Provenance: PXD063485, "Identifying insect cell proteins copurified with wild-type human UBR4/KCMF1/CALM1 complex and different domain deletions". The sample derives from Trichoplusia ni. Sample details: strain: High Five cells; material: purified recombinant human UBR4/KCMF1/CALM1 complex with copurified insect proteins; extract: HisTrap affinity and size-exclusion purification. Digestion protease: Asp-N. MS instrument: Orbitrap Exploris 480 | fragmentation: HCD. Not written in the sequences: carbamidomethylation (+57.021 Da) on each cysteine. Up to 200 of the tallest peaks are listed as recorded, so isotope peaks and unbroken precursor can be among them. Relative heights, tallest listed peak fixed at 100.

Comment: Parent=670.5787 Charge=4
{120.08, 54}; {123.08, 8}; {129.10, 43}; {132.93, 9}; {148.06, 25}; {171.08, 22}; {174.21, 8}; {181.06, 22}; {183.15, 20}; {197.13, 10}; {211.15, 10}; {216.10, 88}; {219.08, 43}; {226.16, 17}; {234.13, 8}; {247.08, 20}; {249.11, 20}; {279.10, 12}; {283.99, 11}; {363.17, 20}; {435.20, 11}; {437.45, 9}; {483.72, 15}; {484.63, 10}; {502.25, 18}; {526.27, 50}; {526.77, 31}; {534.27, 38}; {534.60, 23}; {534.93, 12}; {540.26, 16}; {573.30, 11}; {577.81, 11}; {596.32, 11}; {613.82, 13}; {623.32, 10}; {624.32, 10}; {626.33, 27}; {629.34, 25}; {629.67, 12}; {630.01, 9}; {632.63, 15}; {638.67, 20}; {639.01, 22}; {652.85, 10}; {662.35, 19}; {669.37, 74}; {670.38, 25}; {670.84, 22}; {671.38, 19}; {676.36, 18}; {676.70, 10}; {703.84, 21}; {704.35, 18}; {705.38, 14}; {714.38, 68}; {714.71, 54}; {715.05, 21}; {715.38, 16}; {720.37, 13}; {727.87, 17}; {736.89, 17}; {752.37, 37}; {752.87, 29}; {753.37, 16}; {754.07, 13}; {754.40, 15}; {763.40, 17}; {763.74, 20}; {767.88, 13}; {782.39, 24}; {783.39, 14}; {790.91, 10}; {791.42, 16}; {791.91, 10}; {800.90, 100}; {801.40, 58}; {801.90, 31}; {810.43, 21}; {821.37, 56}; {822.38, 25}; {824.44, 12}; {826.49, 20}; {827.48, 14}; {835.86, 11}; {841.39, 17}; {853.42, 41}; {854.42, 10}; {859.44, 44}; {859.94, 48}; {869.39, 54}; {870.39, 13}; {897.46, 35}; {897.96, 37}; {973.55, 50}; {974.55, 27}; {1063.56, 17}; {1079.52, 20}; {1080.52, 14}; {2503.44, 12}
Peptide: DMLEKDHPLPPPSRLSEAMGKAME
P(correct): 90%
Modifications: none
Chemical formula: C114H187N31O37S3
Precursor mass error: -0.3 ppm
Explained intensity: 27%
Bond coverage: 8 of 23
Source protein: E3 ubiquitin-protein ligase (LOC113498820, A0A7E5W2M6)
Organism: Trichoplusia ni
Identified fragments: 148.06 y1 +E; 279.10 y2 +M; 703.84 y13 2+; 752.37 y14 2+ +P; 800.90 y15 2+ +P; 534.27 y15 3+; 247.08 b2 +DM; 869.39 b7; 435.20 b7 2+; 483.72 b8 2+ +P; 1079.52 b9 +L; 540.26 b9 2+; 219.08 a2; 841.39 a7; 534.60 y15 3+ iso1; 534.93 y15 3+ iso2; 704.35 y13 2+ iso1; 752.87 y14 2+ iso1; 753.37 y14 2+ iso2; 801.40 y15 2+ iso1; 801.90 y15 2+ iso2; 870.39 b7 iso1; 1080.52 b9 iso1